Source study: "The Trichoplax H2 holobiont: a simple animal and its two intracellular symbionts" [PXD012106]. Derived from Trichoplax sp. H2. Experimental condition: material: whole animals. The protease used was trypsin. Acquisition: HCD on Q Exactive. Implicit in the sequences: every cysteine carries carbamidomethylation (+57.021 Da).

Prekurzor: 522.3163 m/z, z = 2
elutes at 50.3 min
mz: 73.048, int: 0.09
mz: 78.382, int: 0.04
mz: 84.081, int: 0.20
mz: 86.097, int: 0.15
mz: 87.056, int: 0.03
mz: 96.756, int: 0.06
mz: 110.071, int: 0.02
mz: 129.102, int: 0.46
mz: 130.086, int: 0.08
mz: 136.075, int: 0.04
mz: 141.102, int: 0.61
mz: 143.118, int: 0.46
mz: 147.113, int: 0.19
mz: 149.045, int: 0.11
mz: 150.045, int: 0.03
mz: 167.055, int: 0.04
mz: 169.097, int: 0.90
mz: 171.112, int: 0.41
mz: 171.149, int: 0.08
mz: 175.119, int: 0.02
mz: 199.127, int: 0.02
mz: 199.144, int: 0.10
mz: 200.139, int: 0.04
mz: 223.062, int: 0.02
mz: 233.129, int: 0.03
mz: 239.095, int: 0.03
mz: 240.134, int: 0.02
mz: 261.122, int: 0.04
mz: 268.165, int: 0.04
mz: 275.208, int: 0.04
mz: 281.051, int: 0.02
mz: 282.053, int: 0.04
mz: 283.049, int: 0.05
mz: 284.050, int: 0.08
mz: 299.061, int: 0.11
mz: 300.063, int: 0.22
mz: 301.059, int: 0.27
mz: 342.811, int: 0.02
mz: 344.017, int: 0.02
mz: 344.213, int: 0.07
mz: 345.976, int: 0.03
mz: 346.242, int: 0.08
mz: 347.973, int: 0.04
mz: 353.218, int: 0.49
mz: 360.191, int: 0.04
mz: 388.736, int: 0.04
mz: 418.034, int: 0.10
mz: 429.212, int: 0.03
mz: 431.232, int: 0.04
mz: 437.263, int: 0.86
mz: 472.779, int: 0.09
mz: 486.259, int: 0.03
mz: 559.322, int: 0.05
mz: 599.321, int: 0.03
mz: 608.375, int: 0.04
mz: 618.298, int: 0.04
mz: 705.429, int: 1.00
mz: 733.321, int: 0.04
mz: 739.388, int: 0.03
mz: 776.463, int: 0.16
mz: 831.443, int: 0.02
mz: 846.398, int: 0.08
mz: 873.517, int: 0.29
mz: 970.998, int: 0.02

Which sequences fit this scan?
1) VAPAPYVAKK - 99%

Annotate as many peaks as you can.
  705.429 y6
  169.097 AP internal
  437.263 y8^2+
  141.102 AP-28 internal
  353.218 y6^2+
  143.118 a2
  129.102 y1-18
  171.112 b2
  873.517 y8
  84.081 imm(K-17)
  147.113 y1
  776.463 y7
  472.779 y9^2+
  130.086 y1-17
  346.242 y3
  559.322 PYVAK internal
  200.139 AK internal
  388.736 y7^2+
  275.208 y2
  136.075 imm(Y)
  431.232 APYV internal
  360.191 PYV internal
  268.165 b3
  608.375 y5
  261.122 PY internal
  429.212 PAPY internal
  599.321 b6
  233.129 PY-28 internal
  240.134 APA internal

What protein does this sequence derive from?
60S ribosomal protein L7a (TRIADDRAFT_37190, B3RP05, Trichoplax adhaerens), residues 11 to 20.